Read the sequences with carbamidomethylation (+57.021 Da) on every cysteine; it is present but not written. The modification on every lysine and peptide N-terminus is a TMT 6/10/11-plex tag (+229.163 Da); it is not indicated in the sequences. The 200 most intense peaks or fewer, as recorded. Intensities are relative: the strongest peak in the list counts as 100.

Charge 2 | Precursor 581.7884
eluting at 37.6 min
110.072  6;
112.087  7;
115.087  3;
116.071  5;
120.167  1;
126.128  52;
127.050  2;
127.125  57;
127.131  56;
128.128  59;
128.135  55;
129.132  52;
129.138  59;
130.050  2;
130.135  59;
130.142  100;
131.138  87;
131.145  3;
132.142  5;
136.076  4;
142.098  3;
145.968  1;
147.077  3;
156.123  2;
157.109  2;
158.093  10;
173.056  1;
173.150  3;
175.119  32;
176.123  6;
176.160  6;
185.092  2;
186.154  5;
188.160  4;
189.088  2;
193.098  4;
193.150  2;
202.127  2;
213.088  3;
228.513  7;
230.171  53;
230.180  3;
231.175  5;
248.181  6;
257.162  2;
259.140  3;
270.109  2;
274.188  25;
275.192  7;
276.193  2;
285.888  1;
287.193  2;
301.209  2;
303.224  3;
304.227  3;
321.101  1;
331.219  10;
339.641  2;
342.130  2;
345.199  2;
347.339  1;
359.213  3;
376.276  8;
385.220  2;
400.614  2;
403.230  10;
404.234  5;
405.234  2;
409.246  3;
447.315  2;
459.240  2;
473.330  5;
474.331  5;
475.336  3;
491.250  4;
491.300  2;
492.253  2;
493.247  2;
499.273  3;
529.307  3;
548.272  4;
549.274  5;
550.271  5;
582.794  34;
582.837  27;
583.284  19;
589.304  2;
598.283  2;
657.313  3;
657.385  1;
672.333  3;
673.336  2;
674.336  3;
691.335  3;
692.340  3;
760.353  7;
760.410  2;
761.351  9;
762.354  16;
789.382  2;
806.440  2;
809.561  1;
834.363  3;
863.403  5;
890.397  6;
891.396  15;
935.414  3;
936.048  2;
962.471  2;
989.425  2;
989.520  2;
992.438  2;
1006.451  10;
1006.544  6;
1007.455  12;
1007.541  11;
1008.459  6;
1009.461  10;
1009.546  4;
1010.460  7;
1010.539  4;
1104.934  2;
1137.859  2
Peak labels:
175.12: y1 +R
274.19: y2 +V
403.23: y3 +E
672.33: y6 +GPD
331.22: b1 +T
491.25: b2 +C
548.27: b3 +G
760.35: b5 +PD
157.11: y1-H2O
158.09: y1-NH3
257.16: y2-NH3
385.22: y3-H2O
598.28: y5-NH3
303.22: a1
270.11: internal-GPD
342.13: internal-PDE
112.09: R-NH3 immonium
230.17: intact tag
126.13: reporter ion
127.13: reporter ion
127.13: reporter ion
128.13: reporter ion
128.14: reporter ion
129.13: reporter ion
129.14: reporter ion
130.14: reporter ion
130.14: reporter ion
131.14: reporter ion
131.15: reporter ion
132.14: reporter ion M+1
176.12: y1 M+1
231.18: intact tag M+1
275.19: y2 M+1
276.19: y2 M+2
404.23: y3 M+1
405.23: y3 M+2
492.25: b2 M+1
673.34: y6 M+1
Match: TCGPDEVR [99%]
Precursor mass error: -2.5 ppm
Bond coverage: 6 of 7
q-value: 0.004
Protein match: Obg-like ATPase 1 (OLA1, P38219)
Location: 312-319
Order not shown by the fragments: P4-D5

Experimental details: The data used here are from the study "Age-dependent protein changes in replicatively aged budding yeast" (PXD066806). Organism of origin: Saccharomyces cerevisiae. Recorded for this sample: strain: BY4743 (diploid); material: isolated nuclei. Enzyme used for proteolysis: trypsin. Mass spectrometer: Q Exactive.